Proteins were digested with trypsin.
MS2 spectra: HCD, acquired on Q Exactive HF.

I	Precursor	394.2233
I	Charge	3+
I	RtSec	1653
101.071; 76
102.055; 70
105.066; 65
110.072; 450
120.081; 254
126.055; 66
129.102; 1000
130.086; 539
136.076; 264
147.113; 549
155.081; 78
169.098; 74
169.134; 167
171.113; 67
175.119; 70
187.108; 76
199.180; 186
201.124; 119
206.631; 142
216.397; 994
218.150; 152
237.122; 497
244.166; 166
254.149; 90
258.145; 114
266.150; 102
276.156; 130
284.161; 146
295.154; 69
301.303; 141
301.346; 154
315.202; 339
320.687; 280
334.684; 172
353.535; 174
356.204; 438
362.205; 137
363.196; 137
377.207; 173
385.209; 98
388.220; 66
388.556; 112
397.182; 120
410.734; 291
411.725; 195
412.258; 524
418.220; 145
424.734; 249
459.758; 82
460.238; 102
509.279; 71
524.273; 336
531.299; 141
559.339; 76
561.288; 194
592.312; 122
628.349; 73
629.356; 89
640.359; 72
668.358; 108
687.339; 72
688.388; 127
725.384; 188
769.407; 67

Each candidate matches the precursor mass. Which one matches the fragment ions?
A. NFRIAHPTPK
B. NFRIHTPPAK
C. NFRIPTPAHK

Which one? B, NFRIHTPPAK.

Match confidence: 0.99
Peaks accounted for: 110.072 imm. H | 120.081 imm. F | 129.102 y1-18 | 130.086 y1-17 | 147.113 y1 | 201.124 y2-17 | 206.631 y4(2+) | 218.150 y2 | 266.150 internal-PPA | 315.202 y3 | 334.684 b5(2+) | 385.209 b6(2+) | 388.220 precursor-18(3+) | 388.556 precursor-17(3+) | 412.258 y4 | 418.220 b3 | 424.734 b7-18(2+) | 531.299 b4 | 668.358 b5 | 769.407 b6